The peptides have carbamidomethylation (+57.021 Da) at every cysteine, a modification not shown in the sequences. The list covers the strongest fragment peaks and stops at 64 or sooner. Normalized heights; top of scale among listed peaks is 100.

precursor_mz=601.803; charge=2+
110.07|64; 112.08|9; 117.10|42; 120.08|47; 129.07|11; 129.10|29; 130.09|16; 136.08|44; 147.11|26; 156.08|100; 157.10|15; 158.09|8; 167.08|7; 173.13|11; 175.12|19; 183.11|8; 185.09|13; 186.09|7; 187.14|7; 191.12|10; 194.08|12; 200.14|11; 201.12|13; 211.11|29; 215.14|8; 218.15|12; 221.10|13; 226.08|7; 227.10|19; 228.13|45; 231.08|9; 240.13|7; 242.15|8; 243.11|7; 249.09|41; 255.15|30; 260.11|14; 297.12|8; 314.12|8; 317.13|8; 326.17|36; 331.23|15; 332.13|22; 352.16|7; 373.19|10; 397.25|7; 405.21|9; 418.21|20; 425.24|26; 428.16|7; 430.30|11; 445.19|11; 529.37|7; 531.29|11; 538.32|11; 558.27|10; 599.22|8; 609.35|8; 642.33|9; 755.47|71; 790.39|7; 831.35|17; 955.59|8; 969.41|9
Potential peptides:
#1 VQNAMQLYVH: secure, 99%
Modifications: none | Molecular formula: C53H83N15O15S | Explained intensity: 35% | Bond coverage: 6 of 9 | Peptide ends: one end was not made by the enzyme | Residues whose order the peaks leave open: V1-Q2, N3-A4, M5-Q6
Fragment ions: 110.07 [immonium H] | 136.08 [immonium Y] | 156.08 [y1] | 200.14 [a2] | 211.11 [b2-NH3] | 228.13 [b2] | 255.15 [y2] | 317.13 [NAM internal] | 373.19 [MQL internal] | 405.21 [QLY internal] | 418.21 [y3] | 445.19 [QNAM internal] | 531.29 [y4] | 642.33 [y5-NH3] | 790.39 [y6]

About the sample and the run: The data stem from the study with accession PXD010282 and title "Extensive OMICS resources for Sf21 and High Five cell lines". The study's record names Spodoptera frugiperda and Trichoplusia ni. Recorded for this sample: strain: Sf21; material: cells; extract: tryptic peptides, high pH reversed-phase prefractionated; method: MaxQuant Andromeda peak list, HCD FTMS. Protein digestion was performed with trypsin. Charge deconvolution was applied to those fragments whose charge was readable.